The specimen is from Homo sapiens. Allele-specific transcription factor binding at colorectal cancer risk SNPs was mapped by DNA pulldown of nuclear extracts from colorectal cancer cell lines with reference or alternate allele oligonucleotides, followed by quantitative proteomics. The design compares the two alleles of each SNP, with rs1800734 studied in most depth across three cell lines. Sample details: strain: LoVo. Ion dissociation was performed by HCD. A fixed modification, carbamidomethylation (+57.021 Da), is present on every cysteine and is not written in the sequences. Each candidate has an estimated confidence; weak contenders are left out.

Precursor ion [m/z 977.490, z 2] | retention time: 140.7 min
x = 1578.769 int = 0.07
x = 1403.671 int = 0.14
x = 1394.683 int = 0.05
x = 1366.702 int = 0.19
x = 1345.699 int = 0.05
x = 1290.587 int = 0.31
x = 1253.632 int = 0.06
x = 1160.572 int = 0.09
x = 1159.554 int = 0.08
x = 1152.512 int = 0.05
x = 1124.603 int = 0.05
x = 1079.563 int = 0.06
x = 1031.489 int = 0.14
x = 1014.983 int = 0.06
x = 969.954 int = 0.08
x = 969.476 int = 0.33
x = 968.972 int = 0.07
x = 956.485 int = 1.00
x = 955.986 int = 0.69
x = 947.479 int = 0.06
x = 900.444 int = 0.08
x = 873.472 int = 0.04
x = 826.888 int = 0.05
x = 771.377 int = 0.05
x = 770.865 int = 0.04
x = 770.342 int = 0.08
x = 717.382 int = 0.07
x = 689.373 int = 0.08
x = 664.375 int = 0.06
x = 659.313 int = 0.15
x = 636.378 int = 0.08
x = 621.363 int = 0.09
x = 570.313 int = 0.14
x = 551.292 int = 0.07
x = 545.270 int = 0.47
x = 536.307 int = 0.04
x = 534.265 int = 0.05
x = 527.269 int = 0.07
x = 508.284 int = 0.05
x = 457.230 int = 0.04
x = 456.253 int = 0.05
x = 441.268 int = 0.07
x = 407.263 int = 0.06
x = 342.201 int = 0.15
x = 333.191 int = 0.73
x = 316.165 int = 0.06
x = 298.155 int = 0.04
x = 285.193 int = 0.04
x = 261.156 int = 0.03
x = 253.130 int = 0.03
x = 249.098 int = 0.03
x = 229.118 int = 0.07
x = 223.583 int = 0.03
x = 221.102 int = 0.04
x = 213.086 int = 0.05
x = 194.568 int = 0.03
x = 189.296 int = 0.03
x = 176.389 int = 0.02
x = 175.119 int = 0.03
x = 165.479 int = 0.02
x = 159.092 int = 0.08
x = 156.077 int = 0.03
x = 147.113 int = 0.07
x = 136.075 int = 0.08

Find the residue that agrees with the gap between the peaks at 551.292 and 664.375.
They sit 113.083 apart, and that matches leucine or isoleucine (L/I) (residue mass 113.084).

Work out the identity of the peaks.
147.11: y1 +K | 333.19: y2 +W | 545.27: y4 +PD | 659.31: y5 +N | 900.44: y7 +LQ | 1031.49: y8 +M | 1159.55: y9 +Q | 1290.59: y10 +M | 1403.67: y11 +I | 770.87: y12++ +H | 285.19: b2 +[Carbamyl]-IK | 551.29: b4 +EH | 664.38: b5 +I | 316.17: y2-NH3 | 527.27: y4-H2O | 770.34: y6-NH3 | 826.89: y13-NH3++ | 534.27: b4-NH3 | 636.38: a5 | 968.97: prec-NH3++ | 508.28: int. KEHI | 159.09: immonium W

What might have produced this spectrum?
[Carbamyl]-IKEHIMQMLQNPDWK
Match probability: 99%

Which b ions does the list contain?
b2, b4 and b5.

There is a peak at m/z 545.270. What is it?
The ion y4 gives the peak at m/z 545.270; it corresponds to the last 4 residues (PDWK), charge 1+.